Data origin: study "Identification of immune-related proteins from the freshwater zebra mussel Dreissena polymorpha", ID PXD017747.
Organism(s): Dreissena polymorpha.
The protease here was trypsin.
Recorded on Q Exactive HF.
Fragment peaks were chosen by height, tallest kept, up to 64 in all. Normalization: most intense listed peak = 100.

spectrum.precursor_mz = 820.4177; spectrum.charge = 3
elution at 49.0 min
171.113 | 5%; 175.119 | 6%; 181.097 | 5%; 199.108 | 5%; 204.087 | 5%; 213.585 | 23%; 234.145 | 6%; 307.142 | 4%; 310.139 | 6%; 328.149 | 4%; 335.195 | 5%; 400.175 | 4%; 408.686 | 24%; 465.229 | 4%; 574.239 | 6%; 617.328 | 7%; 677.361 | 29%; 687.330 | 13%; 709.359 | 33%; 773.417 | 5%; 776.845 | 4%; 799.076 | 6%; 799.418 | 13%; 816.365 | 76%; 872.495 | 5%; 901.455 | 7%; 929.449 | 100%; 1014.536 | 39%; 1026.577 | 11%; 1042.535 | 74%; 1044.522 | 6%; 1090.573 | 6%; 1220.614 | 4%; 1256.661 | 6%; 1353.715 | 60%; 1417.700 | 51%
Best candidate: C(+57.02)REQLELIPTEAM(+15.99)VRPGQTSK
Chance of being right: 99%
Mods: carbamidomethylation on C1 and oxidation on M13 | Theoretical neutral mass: 2458.2308 Da | Mass error: +0.2 ppm | Share of listed intensity explained: 89% | Backbone bonds with an ion: 11 of 20 | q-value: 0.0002 | Neutral mass: 2458.231 Da | Order taken from the database: C1-Q4, P9-E11, A12-M13, P16-Q18, S20-K21
Peaks accounted for:
234.145,y2
335.195,y3
617.328,y6
773.417,y7
872.495,y8
1090.573,y10
1417.700,y13
709.359,y13^2
574.239,b4
687.330,b5
816.365,b6
408.686,b6^2
929.449,b7
465.229,b7^2
1042.535,b8
1026.577,y10-CH4SO
1256.661,y12-CH4SO
1353.715,y13-CH4SO
677.361,y13-CH4SO^2
400.175,b6-NH3^2
901.455,a7
1014.536,a8
171.113,internal-PT-CO
181.097,internal-PT-H2O
199.108,internal-PT
310.139,internal-PTE-H2O
328.149,internal-PTE